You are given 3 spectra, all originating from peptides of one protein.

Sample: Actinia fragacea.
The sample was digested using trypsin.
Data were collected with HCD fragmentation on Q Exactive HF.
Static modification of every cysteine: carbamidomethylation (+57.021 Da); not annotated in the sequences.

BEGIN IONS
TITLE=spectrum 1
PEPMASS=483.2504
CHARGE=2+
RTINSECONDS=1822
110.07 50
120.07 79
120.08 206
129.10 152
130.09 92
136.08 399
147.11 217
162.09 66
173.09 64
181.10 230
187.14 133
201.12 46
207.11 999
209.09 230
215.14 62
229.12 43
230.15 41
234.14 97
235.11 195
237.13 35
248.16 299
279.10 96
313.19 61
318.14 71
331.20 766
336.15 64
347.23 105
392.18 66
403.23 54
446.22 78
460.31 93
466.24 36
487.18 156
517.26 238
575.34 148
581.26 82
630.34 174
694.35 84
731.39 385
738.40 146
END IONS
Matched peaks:
m/z 147.11: y1
m/z 234.14: y2
m/z 331.20: y3
m/z 446.22: y4
m/z 517.26: y5
m/z 630.34: y6
m/z 731.39: y7
m/z 235.11: b2
m/z 336.15: b3
m/z 129.10: y1-H2O
m/z 130.09: y1-NH3
m/z 313.19: y3-H2O
m/z 318.14: b3-H2O
m/z 207.11: a2
m/z 187.14: internal TL-CO
m/z 215.14: internal TL
m/z 120.08: immonium F
Suggested sequence: SFTLAN[+0.9840]PSK
Estimated confidence: 0.99
Alternatives: none in contention

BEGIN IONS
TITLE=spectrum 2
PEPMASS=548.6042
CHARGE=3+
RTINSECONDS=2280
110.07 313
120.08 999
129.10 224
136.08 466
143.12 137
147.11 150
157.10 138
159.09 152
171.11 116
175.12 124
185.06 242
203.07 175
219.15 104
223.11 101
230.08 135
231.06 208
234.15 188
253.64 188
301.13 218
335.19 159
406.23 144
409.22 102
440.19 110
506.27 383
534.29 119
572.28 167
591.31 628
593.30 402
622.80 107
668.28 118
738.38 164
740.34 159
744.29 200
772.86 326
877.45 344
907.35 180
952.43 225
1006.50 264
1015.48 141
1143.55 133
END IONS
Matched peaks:
m/z 175.12: y1
m/z 409.22: y3
m/z 506.27: y4
m/z 253.64: y4++
m/z 593.30: y5
m/z 877.45: y9
m/z 1006.50: y10
m/z 1143.55: y11
m/z 572.28: y11++
m/z 622.80: y12++
m/z 772.86: y15++
m/z 157.10: b2
m/z 952.43: b10
m/z 129.10: a2
m/z 143.12: internal AV-CO
m/z 171.11: internal AV
m/z 301.13: internal GGW
m/z 110.07: immonium H
m/z 120.08: immonium F
m/z 159.09: immonium W
Suggested sequence: VGGWTHEGGAVSPFSR
Estimated confidence: 0.99
Alternatives: none in contention

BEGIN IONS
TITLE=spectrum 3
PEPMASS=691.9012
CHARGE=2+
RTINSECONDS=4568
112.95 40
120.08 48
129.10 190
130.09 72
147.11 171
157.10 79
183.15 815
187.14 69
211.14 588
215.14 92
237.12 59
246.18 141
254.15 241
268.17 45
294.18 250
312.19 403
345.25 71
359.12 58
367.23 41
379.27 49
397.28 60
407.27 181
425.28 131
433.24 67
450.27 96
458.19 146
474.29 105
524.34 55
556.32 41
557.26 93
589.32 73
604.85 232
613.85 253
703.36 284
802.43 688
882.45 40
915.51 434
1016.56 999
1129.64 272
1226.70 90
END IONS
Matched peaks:
m/z 147.11: y1
m/z 246.18: y2
m/z 345.25: y3
m/z 474.29: y4
m/z 589.32: y5
m/z 703.36: y6
m/z 802.43: y7
m/z 915.51: y8
m/z 1016.56: y9
m/z 1129.64: y10
m/z 1226.70: y11
m/z 613.85: y11++
m/z 157.10: b1
m/z 254.15: b2
m/z 367.23: b3
m/z 130.09: y1-NH3
m/z 556.32: y10-H2O++
m/z 604.85: y11-H2O++
m/z 450.27: b4-H2O
m/z 129.10: a1
m/z 183.15: internal PL-CO
m/z 187.14: internal LT-CO
m/z 211.14: internal PL
m/z 215.14: internal LT
m/z 294.18: internal PLT-H2O
m/z 312.19: internal PLT
m/z 359.12: internal NDE
m/z 425.28: internal PLTI
m/z 458.19: internal VNDE
m/z 524.34: internal PLTIV
Suggested sequence: [+43.0058]-LPLTIVNDEVVK
Estimated confidence: 0.85
Alternatives: none in contention

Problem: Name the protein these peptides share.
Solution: Acidic mammalian chitinase-like (LOC116288316, A0A6P8HE76, Actinia tenebrosa).

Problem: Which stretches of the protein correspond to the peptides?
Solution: VGGWTHEGGAVSPFSR (95-110), SFTLANPSK (268-276), LPLTIVNDEVVK (307-318).

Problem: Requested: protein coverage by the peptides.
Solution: Out of 428 residues, 37; that is 9%.